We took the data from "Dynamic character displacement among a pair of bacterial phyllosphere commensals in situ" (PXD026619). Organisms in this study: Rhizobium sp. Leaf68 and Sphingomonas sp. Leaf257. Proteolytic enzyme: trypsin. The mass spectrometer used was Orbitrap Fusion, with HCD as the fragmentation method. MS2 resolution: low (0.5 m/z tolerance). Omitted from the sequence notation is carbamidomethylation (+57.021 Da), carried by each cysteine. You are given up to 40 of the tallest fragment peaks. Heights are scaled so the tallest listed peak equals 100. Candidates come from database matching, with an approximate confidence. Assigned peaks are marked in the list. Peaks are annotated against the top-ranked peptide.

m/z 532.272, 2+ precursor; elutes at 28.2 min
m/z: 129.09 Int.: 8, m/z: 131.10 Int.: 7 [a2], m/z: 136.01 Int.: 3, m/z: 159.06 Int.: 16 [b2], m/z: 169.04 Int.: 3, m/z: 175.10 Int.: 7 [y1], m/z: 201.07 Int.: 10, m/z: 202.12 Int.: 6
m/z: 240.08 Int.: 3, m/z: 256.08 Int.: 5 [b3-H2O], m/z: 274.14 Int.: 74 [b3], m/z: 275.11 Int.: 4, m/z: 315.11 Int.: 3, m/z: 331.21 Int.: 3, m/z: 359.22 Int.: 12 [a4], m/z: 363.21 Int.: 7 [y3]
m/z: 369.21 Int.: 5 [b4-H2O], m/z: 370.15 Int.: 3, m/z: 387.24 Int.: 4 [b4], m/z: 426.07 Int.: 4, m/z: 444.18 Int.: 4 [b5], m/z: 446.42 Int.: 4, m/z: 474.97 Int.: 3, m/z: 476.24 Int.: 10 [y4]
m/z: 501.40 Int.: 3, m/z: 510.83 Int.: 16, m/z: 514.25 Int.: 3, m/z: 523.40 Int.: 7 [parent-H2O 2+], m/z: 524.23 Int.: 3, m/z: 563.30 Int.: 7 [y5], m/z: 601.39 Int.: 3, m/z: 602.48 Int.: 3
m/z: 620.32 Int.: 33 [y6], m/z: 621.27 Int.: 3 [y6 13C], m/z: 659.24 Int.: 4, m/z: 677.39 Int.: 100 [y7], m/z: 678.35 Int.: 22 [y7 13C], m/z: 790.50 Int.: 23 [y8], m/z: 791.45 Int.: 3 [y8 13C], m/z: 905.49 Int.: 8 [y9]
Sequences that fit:
1. TGDLGGSLSTR, probability 99%
PTMs: none; Bond coverage: 8 of 10; Source protein: 3-isopropylmalate dehydrogenase (leuB, A0A7Y7URZ1); Residues whose order the peaks leave open: T1-G2, S9-T10